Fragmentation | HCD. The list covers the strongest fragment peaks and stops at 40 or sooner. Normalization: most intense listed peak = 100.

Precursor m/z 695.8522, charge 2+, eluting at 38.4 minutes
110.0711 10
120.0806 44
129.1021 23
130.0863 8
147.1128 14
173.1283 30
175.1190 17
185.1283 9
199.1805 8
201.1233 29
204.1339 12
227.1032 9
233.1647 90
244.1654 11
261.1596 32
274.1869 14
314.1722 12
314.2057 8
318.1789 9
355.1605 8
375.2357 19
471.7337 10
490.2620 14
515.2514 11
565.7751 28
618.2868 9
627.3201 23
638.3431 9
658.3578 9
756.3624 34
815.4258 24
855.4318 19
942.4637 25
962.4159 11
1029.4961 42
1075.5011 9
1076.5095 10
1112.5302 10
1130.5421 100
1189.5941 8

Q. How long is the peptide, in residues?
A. 12 amino acid residues.

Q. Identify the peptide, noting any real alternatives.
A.
- FITSSVEHDSIR | 99%

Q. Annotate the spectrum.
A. {"110.0711": "immonium H", "120.0806": "immonium F", "173.1283": "SI-CO internal", "175.1190": "y1", "201.1233": "SI internal", "233.1647": "a2", "261.1596": "b2", "375.2357": "y3", "471.7337": "y8++", "490.2620": "y4", "515.2514": "y9++", "565.7751": "y10++", "627.3201": "y5", "756.3624": "y6", "855.4318": "y7", "942.4637": "y8", "1029.4961": "y9", "1112.5302": "y10-H2O", "1130.5421": "y10"}

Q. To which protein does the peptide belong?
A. Selenocysteine lyase (SCLY, Q96I15), residues 138 to 149.